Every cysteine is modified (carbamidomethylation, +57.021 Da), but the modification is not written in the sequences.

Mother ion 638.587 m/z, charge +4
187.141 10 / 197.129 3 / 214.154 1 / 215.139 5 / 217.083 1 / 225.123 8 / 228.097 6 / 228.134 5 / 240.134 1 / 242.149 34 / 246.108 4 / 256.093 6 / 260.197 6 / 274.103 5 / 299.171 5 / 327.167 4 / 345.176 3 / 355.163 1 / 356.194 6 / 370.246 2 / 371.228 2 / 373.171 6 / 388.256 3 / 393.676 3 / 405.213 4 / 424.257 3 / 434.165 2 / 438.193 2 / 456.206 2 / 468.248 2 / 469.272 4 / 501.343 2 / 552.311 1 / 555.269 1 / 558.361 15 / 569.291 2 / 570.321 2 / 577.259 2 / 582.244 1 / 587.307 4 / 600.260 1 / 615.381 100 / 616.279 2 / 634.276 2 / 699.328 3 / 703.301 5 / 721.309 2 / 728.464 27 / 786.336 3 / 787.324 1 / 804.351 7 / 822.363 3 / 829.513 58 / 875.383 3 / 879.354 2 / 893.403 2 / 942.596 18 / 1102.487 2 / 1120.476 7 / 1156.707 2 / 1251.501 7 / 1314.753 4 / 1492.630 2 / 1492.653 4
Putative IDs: {"IQYGDGSTASGTVGTDVITLGGLQIK": "high, 99%"}
Monoisotopic mass: 2550.3177 Da | Intensity explained: 85% | Bond coverage: 17 of 25 | Protein: Peptidase A1 domain-containing protein (SMACR_07843, A0A8S8ZLD4) | Protein's organism: Sordaria macrospora | Neutral mass: 2550.319 Da | Residues whose order the peaks leave open: I1-Q2, G4-D5, S10-V13, G14-T15, D16-V17, I25-K26
Peak annotations:
int IT-H2O: 197.129
a2: 214.154
int IT: 215.139
int TD: 217.083
b2-NH3: 225.123
int GST-H2O: 228.097
int LGG: 228.134
b2: 242.149
int GST: 246.108
int GTD-H2O: 256.093
y2: 260.197
int GTD: 274.103
int GLQ: 299.171
int SGTV: 345.176
int GGLQ: 356.194
y3-H2O: 370.246
y3-NH3: 371.228
int VGTD: 373.171
y3: 388.256
b3: 405.213
y4: 501.343
y5: 558.361
b5: 577.259
y6: 615.381
b6-H2O: 616.279
b6: 634.276
b7-H2O: 703.301
b7: 721.309
y7: 728.464
b8-H2O: 804.351
b8: 822.363
y8: 829.513
b9-H2O: 875.383
b9: 893.403
y9: 942.596
b12-H2O: 1120.476
y11: 1156.707
y13: 1314.753
b16-H2O: 1492.653

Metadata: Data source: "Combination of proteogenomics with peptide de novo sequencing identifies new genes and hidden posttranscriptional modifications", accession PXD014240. The sample was sourced from Sordaria macrospora. Conditions of this sample: strain: R19027 (wild type); genotype: wild type; genome: PRJNA391581; material: mycelium; time: 7 days; medium: BMM liquid medium; method: trypsin digestion, pH 8. Digestion of the proteins employed trypsin.